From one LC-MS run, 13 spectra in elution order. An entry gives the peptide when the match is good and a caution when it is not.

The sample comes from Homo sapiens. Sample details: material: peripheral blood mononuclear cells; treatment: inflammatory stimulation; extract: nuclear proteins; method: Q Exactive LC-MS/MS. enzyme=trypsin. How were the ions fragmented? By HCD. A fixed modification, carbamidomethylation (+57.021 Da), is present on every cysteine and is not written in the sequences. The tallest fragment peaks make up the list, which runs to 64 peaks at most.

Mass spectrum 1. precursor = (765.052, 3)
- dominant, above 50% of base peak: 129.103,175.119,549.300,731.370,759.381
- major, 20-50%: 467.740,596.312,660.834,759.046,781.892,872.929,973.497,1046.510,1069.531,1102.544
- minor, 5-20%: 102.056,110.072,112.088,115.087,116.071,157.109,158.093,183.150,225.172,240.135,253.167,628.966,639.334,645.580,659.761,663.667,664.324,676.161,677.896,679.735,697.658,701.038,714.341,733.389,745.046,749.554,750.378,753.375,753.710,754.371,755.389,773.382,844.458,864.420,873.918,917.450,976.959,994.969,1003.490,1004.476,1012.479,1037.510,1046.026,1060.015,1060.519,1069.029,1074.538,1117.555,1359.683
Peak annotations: y1 +R 175.119, y5 549.300, y6 +D 664.324, y8++ +NR 467.740, y10++ +KE 596.312, y11++ +E 660.834, y13++ +IE 781.892, y17++ 976.959, y18++ +A 1012.479, y19++ +L 1069.029, b7 731.370, b8 +I 844.458, b9 +E 973.497, b10 +E 1102.544, b12 +KE 1359.683, b15++ +NRD 872.929, b18++ +SSS 1003.490, b19++ +L 1060.015, y1-H2O 157.109, y1-NH3 158.093, y8-NH3 917.450, y13-NH3++ 773.382, y15-H2O++ 873.918, y19-NH3++ 1060.519, b2-NH3 253.167, b7-NH3 714.341, b15-NH3++ 864.420, b18-NH3++ 994.969, a10 1074.538, parent-H2O+++ 759.046, parent-NH3+++ 759.381, immonium E 102.056, immonium R-NH3 112.088, y19++ isotope 1069.531
Rank 1: RLASTSDIEEKENRDSSSLR, probability 0.99
Molecular formula: C91H157N31O38
Observed mass: 2292.134 Da

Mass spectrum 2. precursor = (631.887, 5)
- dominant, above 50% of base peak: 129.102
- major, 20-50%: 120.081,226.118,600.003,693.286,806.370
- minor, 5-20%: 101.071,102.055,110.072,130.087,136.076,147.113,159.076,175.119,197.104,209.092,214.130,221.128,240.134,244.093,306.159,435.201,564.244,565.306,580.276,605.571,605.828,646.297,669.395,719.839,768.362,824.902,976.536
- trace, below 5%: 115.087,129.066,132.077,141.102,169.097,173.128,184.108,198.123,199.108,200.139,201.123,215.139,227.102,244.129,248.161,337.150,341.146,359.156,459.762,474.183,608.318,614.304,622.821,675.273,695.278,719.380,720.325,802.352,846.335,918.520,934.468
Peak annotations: y1 +R 175.119, y2 +M 306.159, y3 +E 435.201, y4 +E 564.244, y5 +E 693.286, y6 +L 806.370, y7 +K 934.468, y10++ +DQN 646.297, y11++ +F 719.839, b2 +DK 244.129, b3 +D 359.156, b4 +D 474.183, b14++ 802.352, y5-H2O 675.273, y9-NH3++ 580.276, b2-H2O 226.118, b2-NH3 227.102, b3-H2O 341.146, internal DAG 244.093, immonium Q 101.071, immonium E 102.055, immonium F 120.081
Rank 1: DKDDKEDEKEKDAGNFDQNKLEEEMR, probability 0.99
Molecular formula: C128H203N37O54S
Observed mass: 3154.399 Da

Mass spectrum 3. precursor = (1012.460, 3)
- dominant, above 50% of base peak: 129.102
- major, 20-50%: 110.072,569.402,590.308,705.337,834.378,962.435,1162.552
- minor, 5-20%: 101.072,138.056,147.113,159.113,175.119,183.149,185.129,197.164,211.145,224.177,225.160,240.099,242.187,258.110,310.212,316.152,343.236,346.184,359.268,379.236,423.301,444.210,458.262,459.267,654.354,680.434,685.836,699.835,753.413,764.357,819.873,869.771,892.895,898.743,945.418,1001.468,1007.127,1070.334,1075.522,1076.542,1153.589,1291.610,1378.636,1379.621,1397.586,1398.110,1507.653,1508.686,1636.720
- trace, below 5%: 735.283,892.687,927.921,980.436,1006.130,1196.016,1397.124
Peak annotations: y1 +R 175.119, y3 +GN 346.184, y4 +L 459.267, y5 +M 590.308, y6 +D 705.337, y7 +E 834.378, y8 +Q 962.435, y9 +L 1075.522, y10 +S 1162.552, y11 +E 1291.610, y12 +S 1378.636, y14 +EE 1636.720, b2 +KL 242.187, b3 +T 343.236, b4 +D 458.262, b12++ 699.835, b13++ +E 764.357, b17++ 980.436, y8-NH3 945.418, b2-H2O 224.177, b2-NH3 225.160, b9-NH3 1001.468, b14-H2O++ 819.873, parent-H2O+++ 1006.130, internal QE-H2O 240.099, internal QE 258.110, immonium Q 101.072, immonium H 110.072
Rank 1: KLTDTSKDEENHEESESLQEDMLGNR with an M+1 precursor, probability 0.90
Molecular formula: C121H196N36O53S
Observed mass: 3034.358 Da (M+1 peak)

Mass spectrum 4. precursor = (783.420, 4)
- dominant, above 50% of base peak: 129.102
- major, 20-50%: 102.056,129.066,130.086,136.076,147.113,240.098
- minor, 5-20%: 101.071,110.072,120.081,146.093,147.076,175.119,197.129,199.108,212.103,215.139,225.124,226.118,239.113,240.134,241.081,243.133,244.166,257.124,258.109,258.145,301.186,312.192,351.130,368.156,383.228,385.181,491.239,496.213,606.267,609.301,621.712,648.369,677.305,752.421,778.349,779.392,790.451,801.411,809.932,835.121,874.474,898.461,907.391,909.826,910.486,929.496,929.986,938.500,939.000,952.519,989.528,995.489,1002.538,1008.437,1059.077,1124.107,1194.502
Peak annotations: y1 +K 147.113, y5 648.369, y12++ 752.421, y13++ +D 809.932, y15++ +EK 938.500, y16++ +K 1002.538, y17++ +I 1059.077, y20+++ +EKE 835.121, b2 +EQ 258.109, y1-H2O 129.102, y1-NH3 130.086, y13-NH3++ 801.411, y15-H2O++ 929.496, y15-NH3++ 929.986, b2-H2O 240.098, b2-NH3 241.081, b3-H2O 368.156, b4-H2O 496.213, b5-H2O 609.301, b8-H2O 995.489, a1 102.056, internal QQQ 385.181, immonium Q 101.071, immonium Y 136.076, y15++ isotope 939.000
Rank 1: EQQQIEKEIKEKDSELNQKRPQYIK with an M+1 precursor, probability 0.90
Molecular formula: C135H225N39O46
Observed mass: 3129.651 Da (M+1 peak)

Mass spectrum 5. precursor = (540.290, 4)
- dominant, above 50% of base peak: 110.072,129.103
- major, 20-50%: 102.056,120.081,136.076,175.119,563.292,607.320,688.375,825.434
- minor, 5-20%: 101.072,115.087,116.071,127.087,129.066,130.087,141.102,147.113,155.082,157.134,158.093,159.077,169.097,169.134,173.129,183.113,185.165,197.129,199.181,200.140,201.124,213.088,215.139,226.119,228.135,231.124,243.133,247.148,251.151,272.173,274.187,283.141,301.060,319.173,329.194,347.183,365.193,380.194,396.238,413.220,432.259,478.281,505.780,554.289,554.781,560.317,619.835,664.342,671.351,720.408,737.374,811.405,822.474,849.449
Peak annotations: y1 +R 175.119, y3 +SG 319.173, y4 +I 432.259, y5 +Q 560.317, y6 +Q 688.375, y7 +H 825.434, y7++ 413.220, y9++ +GK 505.780, y10++ +N[+0.9840] 563.292, y11++ +L 619.835, b2 +NL 228.135, b3 +H 365.193, b4 +L 478.281, b5 +E 607.320, b6 +L 720.408, b7 +E 849.449, y1-NH3 158.093, y6-NH3 671.351, y10-H2O++ 554.289, y10-NH3++ 554.781, b3-H2O 347.183, a2 200.140, internal IS-CO 173.129, internal IS-H2O 183.113, internal IS 201.124, internal LE-CO 215.139, internal LE 243.133, internal LH 251.151, internal HLE 380.194, immonium Q 101.072, immonium E 102.056, immonium H 110.072
Rank 1: NLHLELEALN[+0.9840]GKHQQISGR, probability 0.99
Molecular formula: C92H152N30O30
Observed mass: 2157.131 Da

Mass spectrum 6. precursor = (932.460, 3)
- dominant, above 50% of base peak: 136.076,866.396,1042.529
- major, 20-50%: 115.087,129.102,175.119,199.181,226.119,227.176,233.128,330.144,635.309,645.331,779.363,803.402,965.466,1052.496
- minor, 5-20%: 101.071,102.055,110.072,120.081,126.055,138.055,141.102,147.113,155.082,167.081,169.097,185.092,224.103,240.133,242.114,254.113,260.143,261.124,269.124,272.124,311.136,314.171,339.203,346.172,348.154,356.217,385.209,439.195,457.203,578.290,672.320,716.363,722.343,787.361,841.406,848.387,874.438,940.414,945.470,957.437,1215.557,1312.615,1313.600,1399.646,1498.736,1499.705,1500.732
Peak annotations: y1 +R 175.119, y6 578.290, y7 +G 635.309, y8 +S 722.343, y9 +G 779.363, y10 +S 866.396, y11 +V 965.466, y12 +S 1052.496, y13 +Y 1215.557, y14 +P 1312.615, y15 +S 1399.646, b2 +LL 227.176, b3 +E 356.217, y10-H2O 848.387, a2 199.181, internal EAA-H2O 254.113, internal EAA 272.124, internal LEA 314.171, internal YSP-H2O 330.144, internal YSP 348.154, internal LEAA 385.209, immonium Q 101.071, immonium E 102.055, immonium Y 136.076
Rank 1: LLEAAAQSTKGYYSPYSVSGSGSTAGSR, probability 0.90
Molecular formula: C120H187N33O44
Observed mass: 2794.358 Da

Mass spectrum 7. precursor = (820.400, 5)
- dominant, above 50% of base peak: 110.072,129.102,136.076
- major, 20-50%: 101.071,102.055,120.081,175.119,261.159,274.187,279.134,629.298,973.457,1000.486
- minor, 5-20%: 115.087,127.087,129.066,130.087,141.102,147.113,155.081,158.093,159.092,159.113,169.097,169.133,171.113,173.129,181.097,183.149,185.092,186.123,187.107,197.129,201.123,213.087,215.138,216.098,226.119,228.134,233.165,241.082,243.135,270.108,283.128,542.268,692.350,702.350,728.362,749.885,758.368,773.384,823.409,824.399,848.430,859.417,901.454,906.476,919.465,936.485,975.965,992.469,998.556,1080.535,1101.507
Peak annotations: y1 +R 175.119, y4 +HTE 542.268, y5 +S 629.298, y6 +V 728.362, y7 +M 859.417, y8 +N 973.457, y9 +Q 1101.507, b2 +IF 261.159, b17++ 1000.486, y1-NH3 158.093, y17-NH3++ 992.469, b13-H2O++ 773.384, a2 233.165, immonium Q 101.071, immonium E 102.055, immonium H 110.072, immonium F 120.081, immonium Y 136.076
Rank 1: IFVNDDRHVMAKHSSVYPTQEELEAVQNMVSHTER with an M+1 precursor, probability 0.90
Molecular formula: C175H274N52O58S2
Observed mass: 4096.964 Da (M+1 peak)

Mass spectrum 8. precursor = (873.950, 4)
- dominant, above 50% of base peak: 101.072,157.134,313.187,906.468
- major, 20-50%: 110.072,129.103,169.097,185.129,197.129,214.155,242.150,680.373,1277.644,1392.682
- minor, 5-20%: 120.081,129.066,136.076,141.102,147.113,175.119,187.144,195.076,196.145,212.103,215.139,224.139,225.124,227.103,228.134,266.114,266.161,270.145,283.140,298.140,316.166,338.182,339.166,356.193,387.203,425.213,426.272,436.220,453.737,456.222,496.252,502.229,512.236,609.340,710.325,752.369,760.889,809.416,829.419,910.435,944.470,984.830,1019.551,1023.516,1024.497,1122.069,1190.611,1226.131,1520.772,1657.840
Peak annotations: y1 +R 175.119, y2 +Y 338.182, y3 +S 425.213, y4 +A 496.252, y5 +I 609.340, y6 +A 680.373, y7 +E 809.416, y8 +P 906.468, y8++ 453.737, y9 +I 1019.551, y11 +GN 1190.611, y12 +S 1277.644, y13 +D 1392.682, y14 +K 1520.772, y14++ 760.889, y15 +H 1657.840, y15++ 829.419, y21++ 1122.069, y23++ +AH 1226.131, y28+++ 984.830, b2 +AI 185.129, b3 +Q 313.187, b4 +I 426.272, y14-NH3++ 752.369, a2 157.134, internal PA-CO 141.102, internal PA 169.097, internal NP 212.103, internal IQ-CO 214.155, internal PE 227.103, internal IN 228.134, internal IQ 242.150, internal HK 266.161, internal NPA 283.140, internal PEA 298.140, internal PAF 316.166, internal QIN 356.193, internal PAFA 387.203, internal PAFAD 502.229, immonium Q 101.072, immonium H 110.072, immonium F 120.081, immonium Y 136.076
Rank 1: AIQINPAFADAHSNLASIHKDSGNIPEAIASYR with an M+1 precursor, probability 0.90
Molecular formula: C153H239N45O49
Observed mass: 3491.771 Da (M+1 peak)

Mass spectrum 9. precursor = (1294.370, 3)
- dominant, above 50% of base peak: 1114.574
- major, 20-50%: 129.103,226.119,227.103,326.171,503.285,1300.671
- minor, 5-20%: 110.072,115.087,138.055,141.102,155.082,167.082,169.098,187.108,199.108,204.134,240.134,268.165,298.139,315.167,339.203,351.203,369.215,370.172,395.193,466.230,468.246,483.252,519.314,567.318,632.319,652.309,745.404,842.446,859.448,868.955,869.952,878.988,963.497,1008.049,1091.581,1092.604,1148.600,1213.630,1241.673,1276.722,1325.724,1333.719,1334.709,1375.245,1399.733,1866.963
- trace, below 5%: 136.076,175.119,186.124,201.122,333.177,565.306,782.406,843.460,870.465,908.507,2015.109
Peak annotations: y2 +GK 204.134, y3 +E 333.177, y5 +GL 503.285, y6 +E 632.319, y7 +I 745.404, y8 +N 859.448, y11 +PSA 1114.574, y12 +V 1213.630, y13 +S 1300.671, y14 +V 1399.733, y18 1866.963, b2 +VS 187.108, b10 963.497, b11 +K 1091.581, b12 +G 1148.600, b14 +GK 1333.719, b21 2015.109, b21++ 1008.049, b25++ 1241.673, b27++ +VS 1334.709, y1-H2O 129.103, y2-H2O 186.124, y3-H2O 315.167, b2-H2O 169.098, b3-H2O 240.134, b5-H2O 466.230, b6-H2O 565.306, b18-H2O++ 842.446, b27-H2O++ 1325.724, b28-H2O++ 1375.245, internal PG 155.082, internal PE-CO 199.108, internal PQ 226.119, internal PE 227.103, internal PGL 268.165, internal APE 298.139, internal PEV 326.171, internal PQL 339.203, internal PGLT 369.215, internal PSAN 370.172, internal PQLE 468.246, internal PSANI 483.252, immonium H 110.072
Rank 1: VSAPEVSVGHKGGKPGLTIQ[+0.9840]APQLEVSVPSANIEGLEGK, probability 0.45 or VSAPEVSVGHKGGKPGLTIQAPQLEVSVPSANIEGLEGK with an M+1 precursor, probability 0.40
Observed mass: 3880.088 Da

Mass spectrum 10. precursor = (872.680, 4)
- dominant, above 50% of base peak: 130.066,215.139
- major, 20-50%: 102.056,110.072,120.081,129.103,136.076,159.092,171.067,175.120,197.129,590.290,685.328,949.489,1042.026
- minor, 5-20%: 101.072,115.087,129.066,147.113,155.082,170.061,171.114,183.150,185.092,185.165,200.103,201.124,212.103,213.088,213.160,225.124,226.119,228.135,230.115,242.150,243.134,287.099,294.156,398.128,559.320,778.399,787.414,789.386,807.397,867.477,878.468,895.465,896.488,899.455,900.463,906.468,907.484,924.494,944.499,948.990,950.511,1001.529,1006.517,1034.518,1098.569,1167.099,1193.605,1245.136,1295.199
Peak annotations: y1 +R 175.120, y5 590.290, y14++ 787.414, y16++ +SH 899.455, y17++ +V 948.990, y18++ +D 1006.517, y19++ +A 1042.026, y20++ +I 1098.569, y21++ +H 1167.099, y21+++ 778.399, y23++ +GV 1245.136, y25+++ +EV 906.468, b2 +EL 243.134, b2-H2O 225.124, a1 102.056, a2 215.139, internal N[+0.9840]GN 287.099, internal GVH 294.156, immonium Q 101.072, immonium H 110.072, immonium F 120.081, y17++ isotope 949.489
Rank 1: ELEN[+0.9840]GNLEVGVHIADVSHFIRPGNALDQESAR, probability 0.70 or ELENGN[+0.9840]LEVGVHIADVSHFIRPGNALDQESAR, probability 0.15 or something unlisted, probability 0.15
Observed mass: 3486.691 Da

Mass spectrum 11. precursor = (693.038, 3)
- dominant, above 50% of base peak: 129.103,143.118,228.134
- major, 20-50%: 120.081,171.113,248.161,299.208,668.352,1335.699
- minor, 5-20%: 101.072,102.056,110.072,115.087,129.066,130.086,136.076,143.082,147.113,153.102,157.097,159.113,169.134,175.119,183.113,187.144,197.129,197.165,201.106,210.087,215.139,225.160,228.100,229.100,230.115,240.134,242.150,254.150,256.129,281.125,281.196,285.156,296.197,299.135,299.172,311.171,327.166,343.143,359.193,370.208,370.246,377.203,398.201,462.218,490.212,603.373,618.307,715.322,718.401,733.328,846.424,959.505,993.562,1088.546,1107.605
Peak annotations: y1 +K 147.113, y2 +T 248.161, y3 +E 377.203, y5 +LI 603.373, y6 +D 718.401, y8 +FK 993.562, y9 +N 1107.605, y11 +PM 1335.699, y11++ 668.352, b2 +GI 171.113, b3 +G 228.134, y1-H2O 129.103, y1-NH3 130.086, y3-H2O 359.193, b2-H2O 153.102, a2 143.118, internal AA-CO 115.087, internal AA 143.082, internal GV 157.097, internal VP-CO 169.134, internal VP 197.129, internal PM-CO 201.106, internal PM 229.100, internal AAS 230.115, internal VAA 242.150, internal GVAA 299.172, internal PMN 343.143, internal PMNF 490.212, internal PMNFK 618.307, immonium E 102.056, immonium F 120.081
Rank 1: GIGVAASSVPMNFKDLIETK, probability 0.99
Molecular formula: C92H153N23O29S
Observed mass: 2076.092 Da

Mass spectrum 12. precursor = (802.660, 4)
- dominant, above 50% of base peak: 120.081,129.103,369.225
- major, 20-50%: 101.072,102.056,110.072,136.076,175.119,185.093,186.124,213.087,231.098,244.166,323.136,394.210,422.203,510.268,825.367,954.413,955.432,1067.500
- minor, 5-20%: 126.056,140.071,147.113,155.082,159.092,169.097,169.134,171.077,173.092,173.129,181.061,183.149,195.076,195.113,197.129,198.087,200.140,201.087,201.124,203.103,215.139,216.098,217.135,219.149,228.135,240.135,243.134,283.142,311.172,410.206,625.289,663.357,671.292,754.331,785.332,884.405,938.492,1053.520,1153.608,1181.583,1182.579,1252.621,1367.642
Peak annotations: y1 +R 175.119, y4 +FTS 510.268, y5 +D 625.289, y6 +E 754.331, y7 +A 825.367, y8 +E 954.413, y9 +I 1067.500, y11 +GK 1252.621, y12 +D 1367.642, b2 +QS 216.098, b2-H2O 198.087, b7-H2O 671.292, b8-H2O 785.332, b9-H2O 884.405, a1 101.072, immonium E 102.056, immonium F 120.081
Rank 1: QSTETAANVKELVQNLLDGKIEAEDFTSR with an M+1 precursor, probability 0.80 or QSTETAANVKELVQN[+0.9840]LLDGKIEAEDFTSR, probability 0.05 or something unlisted, probability 0.15
Observed mass: 3206.611 Da (M+1 peak)

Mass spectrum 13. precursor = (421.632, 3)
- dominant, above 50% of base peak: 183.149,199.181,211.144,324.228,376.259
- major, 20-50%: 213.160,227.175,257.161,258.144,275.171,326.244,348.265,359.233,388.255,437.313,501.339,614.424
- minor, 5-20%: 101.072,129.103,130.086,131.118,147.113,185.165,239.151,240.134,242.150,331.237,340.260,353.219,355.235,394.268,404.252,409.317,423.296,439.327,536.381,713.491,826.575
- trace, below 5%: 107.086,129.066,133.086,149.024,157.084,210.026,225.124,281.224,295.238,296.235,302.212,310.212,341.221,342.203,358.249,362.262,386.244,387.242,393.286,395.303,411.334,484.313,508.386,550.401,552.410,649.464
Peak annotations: y1 +K 147.113, y2 +Q 275.171, y3 +L 388.255, y4 +L 501.339, y5 +L 614.424, y6 +V 713.491, y7 +I 826.575, b2 +LI 227.175, b3 +P 324.228, b4 +I 437.313, b5 +I 550.401, b6 +V 649.464, y1-H2O 129.103, y1-NH3 130.086, y2-H2O 257.161, y2-NH3 258.144, y4-NH3 484.313, a2 199.181, a3 296.235, a4 409.317, internal IIV 326.244, internal LLL 340.260, internal LLQ 355.235, internal PIIV 423.296, internal IIVL 439.327, internal PIIVL 536.381, immonium Q 101.072
Rank 1: LIPIIVLLLQK, probability 0.99
Molecular formula: C63H115N13O13
Observed mass: 1261.874 Da